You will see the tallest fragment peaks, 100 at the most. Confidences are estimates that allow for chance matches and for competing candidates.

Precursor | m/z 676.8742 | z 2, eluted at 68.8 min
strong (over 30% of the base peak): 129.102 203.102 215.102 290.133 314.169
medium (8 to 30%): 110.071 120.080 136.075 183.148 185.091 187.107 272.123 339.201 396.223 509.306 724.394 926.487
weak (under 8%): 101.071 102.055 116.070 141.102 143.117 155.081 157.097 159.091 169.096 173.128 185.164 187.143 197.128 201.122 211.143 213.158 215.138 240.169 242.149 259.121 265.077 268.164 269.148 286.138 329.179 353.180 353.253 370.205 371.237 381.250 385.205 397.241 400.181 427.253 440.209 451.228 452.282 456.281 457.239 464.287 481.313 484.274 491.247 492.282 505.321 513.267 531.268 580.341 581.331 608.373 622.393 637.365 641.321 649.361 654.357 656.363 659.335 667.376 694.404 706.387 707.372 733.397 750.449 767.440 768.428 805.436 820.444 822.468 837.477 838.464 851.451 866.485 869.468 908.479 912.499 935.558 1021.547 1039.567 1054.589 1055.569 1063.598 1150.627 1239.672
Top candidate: DVVLGPIQLQSPS
ID confidence: 0.99
Also possible: none
Formula: C60H101N15O20
Calculated monoisotopic mass: 1351.7347 Da
Mass error: -0.7 ppm
Backbone bonds with an ion: 10 of 12
Precursor neutral mass: 1351.734 Da
Order taken from the database: D1-V2, P12-S13
Marked peaks: 203.102 [y2], 215.102 [b2], 314.169 [b3], 290.133 [y3], 187.107 [a2], 339.201 [int PIQ], 185.091 [y2-H2O], 926.487 [y9], 396.223 [int GPIQ], 183.148 [int PI-CO], 272.123 [y3-H2O], 484.274 [b5], 935.558 [b9], 667.376 [int PIQLQS], 101.071 [immonium Q], 242.149 [int IQ], 869.468 [y8], 452.282 [int PIQL], 268.164 [int LGP], 185.164 [int VL-CO], 851.451 [y8-H2O], 427.253 [b4], 580.341 [int PIQLQ], 457.239 [int QLQS], 1039.567 [y10], 370.205 [int QLQ], 1150.627 [b11], 908.479 [y9-H2O], 659.335 [y6], 213.158 [int VL], 822.468 [b8], 805.436 [b8-NH3], 155.081 [int GP], 329.179 [int LQS], 211.143 [int PI], 1063.598 [b10], 641.321 [y6-H2O], 581.331 [b6], 456.281 [a5], 381.250 [int LGPI], 531.268 [y5], 513.267 [y5-H2O], 400.181 [y4-H2O], 694.404 [b7]

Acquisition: The sample is from Mus musculus. Which protease was used? None; the peptides were measured undigested. Mass spectrometer used: Q Exactive.